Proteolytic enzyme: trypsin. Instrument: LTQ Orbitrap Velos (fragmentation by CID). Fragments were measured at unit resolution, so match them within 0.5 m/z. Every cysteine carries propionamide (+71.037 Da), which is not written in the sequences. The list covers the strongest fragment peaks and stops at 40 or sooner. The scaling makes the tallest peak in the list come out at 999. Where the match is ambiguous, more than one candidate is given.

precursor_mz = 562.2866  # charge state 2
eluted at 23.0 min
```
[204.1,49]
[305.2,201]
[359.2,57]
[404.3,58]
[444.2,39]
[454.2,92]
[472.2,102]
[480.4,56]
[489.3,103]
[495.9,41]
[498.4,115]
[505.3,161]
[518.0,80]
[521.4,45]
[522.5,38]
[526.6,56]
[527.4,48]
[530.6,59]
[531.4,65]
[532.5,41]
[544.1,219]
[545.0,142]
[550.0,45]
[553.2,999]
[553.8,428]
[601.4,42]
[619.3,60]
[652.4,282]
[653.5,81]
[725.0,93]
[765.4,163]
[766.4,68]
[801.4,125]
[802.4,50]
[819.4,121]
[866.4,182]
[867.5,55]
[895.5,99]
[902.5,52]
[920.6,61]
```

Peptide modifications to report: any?
Yes, the peptide has oxidation on M6.

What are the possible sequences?
AGETLM[Oxidation]TVTGK, high

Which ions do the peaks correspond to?
204.1 y2
305.2 y3
359.2 b4
404.3 y4
444.2 a5
454.2 b5-H2O
472.2 b5
489.3 y9-H2O^2+
498.4 y9^2+
505.3 y5
553.2 precursor-H2O^2+
601.4 b6-H2O
619.3 b6
652.4 y6
653.5 y6 M+1
765.4 y7
766.4 y7 M+1
801.4 b8-H2O
819.4 b8
866.4 y8
867.5 y8 M+1
902.5 b9-H2O
920.6 b9

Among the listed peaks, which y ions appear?
y2, y3, y4, y5, y6, y7, y8 and y9.

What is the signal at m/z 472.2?
m/z 472.2 is due to b5, that is, the first 5 residues (AGETL), charge 1+.

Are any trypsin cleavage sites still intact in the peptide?
The peptide contains none.